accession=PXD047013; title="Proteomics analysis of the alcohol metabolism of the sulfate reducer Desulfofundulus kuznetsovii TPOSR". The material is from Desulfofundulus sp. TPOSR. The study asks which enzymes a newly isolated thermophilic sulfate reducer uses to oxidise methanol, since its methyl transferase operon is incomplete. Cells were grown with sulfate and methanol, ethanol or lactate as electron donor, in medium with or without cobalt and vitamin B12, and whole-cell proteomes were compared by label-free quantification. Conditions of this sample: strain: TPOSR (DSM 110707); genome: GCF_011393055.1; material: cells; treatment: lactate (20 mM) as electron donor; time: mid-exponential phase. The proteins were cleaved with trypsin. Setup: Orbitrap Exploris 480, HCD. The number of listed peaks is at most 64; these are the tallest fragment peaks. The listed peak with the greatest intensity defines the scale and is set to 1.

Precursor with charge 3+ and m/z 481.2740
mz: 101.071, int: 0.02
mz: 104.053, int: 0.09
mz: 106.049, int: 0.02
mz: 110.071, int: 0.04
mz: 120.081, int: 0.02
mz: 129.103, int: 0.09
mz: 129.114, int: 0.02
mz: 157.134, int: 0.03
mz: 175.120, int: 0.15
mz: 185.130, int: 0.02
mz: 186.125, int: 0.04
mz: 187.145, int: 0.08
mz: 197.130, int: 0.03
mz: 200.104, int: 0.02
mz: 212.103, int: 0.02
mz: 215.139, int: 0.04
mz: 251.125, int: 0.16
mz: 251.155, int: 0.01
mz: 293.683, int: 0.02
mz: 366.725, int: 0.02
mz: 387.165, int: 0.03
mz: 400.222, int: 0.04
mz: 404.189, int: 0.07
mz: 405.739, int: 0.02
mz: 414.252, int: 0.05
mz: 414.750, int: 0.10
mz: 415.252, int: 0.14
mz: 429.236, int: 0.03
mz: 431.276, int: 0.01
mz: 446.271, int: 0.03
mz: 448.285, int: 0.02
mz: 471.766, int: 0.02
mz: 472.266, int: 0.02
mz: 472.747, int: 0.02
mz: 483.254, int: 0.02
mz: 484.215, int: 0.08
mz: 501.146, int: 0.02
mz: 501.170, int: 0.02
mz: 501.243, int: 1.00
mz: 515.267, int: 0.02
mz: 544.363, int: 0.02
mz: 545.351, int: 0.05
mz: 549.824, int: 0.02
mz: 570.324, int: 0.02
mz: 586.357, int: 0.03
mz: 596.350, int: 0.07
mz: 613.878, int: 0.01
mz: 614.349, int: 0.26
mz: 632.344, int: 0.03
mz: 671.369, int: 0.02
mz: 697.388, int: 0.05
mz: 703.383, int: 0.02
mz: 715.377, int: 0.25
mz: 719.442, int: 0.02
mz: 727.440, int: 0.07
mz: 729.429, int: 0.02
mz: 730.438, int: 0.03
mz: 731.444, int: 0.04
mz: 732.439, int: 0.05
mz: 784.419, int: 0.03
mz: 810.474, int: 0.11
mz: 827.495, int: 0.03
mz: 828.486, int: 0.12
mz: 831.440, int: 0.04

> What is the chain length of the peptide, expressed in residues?
Number of residues: 13.

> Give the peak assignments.
y_1 = 175.12, y_3 = 404.19, y_4 = 501.24, y_4^2 = 251.13, y_6 = 715.38, b_2 = 186.13, b_4 = 400.22, b_6 = 614.35, b_7 = 727.44, b_8 = 828.49, b_8^2 = 414.75, y_3-17 = 387.17, y_4-17 = 484.22, b_5-18 = 483.25, b_6-18 = 596.35, b_8-18 = 810.47, b_8-18^2 = 405.74, a_6 = 586.36, int. TL-28 = 187.15, int. TL-18 = 197.13, int. PN = 212.10, int. TL = 215.14, int. VDTL = 429.24, immonium R = 129.11

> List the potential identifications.
GKVDTLITIPNDR [0.99]

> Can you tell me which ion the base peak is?
m/z 501.243 is identified as y_4, representing the last 4 residues (PNDR), charge 1+.

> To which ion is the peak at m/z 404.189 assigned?
At m/z 404.189: y_3, corresponding to the last 3 residues (NDR), charge 1+.

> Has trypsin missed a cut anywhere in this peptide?
1 in total, after K2.

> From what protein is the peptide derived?
Cell division protein FtsZ (ftsZ, A0A6N7IVS4, Desulfofundulus thermobenzoicus), residues 156 to 168 (shared; other genes: 1).